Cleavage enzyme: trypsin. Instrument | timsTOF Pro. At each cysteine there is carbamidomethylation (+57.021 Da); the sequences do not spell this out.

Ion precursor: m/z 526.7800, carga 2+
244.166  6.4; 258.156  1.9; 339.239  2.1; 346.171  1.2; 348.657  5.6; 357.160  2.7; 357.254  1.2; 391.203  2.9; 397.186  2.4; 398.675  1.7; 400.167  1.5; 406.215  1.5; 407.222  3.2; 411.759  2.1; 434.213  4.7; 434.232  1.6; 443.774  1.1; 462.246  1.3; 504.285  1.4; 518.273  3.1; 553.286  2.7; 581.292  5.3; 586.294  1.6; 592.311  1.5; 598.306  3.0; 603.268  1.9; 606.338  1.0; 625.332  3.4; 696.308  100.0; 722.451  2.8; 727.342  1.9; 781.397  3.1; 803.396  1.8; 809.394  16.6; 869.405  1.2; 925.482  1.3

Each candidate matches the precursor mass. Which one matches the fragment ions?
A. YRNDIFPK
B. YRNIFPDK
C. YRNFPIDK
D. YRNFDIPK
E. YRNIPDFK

D

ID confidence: high, 98%
What each peak is: 244.166 is y2; 339.239 is y3-18; 348.657 is b5^2+; 357.254 is y3; 406.215 is a3; 434.213 is b3; 518.273 is precursor-17^2+; 553.286 is a4; 581.292 is b4; 696.308 is b5; 781.397 is a6; 809.394 is b6